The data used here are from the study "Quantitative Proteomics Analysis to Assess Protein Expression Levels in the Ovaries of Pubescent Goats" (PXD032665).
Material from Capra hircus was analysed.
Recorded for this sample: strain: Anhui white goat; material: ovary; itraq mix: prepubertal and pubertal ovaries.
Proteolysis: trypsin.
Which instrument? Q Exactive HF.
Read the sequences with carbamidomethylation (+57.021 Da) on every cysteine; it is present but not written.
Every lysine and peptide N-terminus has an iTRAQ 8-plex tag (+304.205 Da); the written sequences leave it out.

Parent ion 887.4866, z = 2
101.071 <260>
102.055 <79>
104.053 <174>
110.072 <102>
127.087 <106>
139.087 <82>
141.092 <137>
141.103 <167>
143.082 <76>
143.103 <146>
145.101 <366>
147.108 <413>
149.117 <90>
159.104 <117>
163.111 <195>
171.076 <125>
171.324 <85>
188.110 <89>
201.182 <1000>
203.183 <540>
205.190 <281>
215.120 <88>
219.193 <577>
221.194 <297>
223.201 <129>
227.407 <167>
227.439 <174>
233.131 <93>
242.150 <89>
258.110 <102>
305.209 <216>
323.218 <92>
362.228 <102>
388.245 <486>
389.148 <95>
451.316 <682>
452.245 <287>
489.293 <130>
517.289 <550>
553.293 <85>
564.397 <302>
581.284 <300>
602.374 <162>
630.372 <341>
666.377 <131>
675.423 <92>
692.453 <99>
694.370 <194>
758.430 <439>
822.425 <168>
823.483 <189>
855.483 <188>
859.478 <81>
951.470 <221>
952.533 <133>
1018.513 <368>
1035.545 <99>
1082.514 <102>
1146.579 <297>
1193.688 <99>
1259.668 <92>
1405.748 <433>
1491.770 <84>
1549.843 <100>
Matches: {"M(ox)EIQEMQLK": "tentative, 50%", "M(ox)ELQEMQLK": "tentative, 50%"}
These differ only by I and L, which have the same mass.
Explained peaks (best match): 101.071 = imm. Q | 102.055 = imm. E | 104.053 = imm. M | 305.209 = tag ion | 389.148 = int(QEM) | 451.316 = y1 | 452.245 = b1 | 517.289 = b2-CH4SO | 553.293 = a2 | 564.397 = y2 | 581.284 = b2 | 630.372 = b3-CH4SO | 666.377 = a3 | 675.423 = y3-NH3 | 692.453 = y3 | 694.370 = b3 | 758.430 = b4-CH4SO | 822.425 = b4 | 823.483 = y4 | 855.483 = p-CH4SO(2+) | 951.470 = b5 | 952.533 = y5 | 1018.513 = b6-CH4SO | 1082.514 = b6 | 1193.688 = y7